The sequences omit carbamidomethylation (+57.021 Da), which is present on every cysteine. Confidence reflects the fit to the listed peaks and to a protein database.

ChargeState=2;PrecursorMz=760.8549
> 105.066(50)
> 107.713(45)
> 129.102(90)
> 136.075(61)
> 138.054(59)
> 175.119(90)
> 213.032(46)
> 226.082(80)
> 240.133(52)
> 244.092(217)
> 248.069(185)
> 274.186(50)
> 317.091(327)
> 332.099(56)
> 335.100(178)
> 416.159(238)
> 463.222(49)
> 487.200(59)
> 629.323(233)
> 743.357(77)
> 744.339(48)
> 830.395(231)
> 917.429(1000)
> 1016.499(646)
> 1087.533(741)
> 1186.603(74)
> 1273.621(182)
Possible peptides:
1. SCSVAVSSNPEEVR - 99%
Mods: only the fixed ones; Chemical formula: C60H101N19O25S; Precursor mass error: +1.0 ppm; Species: Nasonia vitripennis; Precursor neutral mass: 1519.695 Da; Residues whose order the peaks leave open: S1-C2, P10-E12
Assignments: 917.429 = y8, 1087.533 = y10, 1016.499 = y9, 317.091 = b3-H2O, 416.159 = b4-H2O, 629.323 = y5, 830.395 = y7, 248.069 = b2, 1273.621 = y12, 335.100 = b3, 175.119 = y1, 743.357 = y6, 1186.603 = y11, 487.200 = b5-H2O, 274.186 = y2

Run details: The sample was sourced from Nasonia vitripennis. Enzyme: trypsin. Run on Q Exactive HF.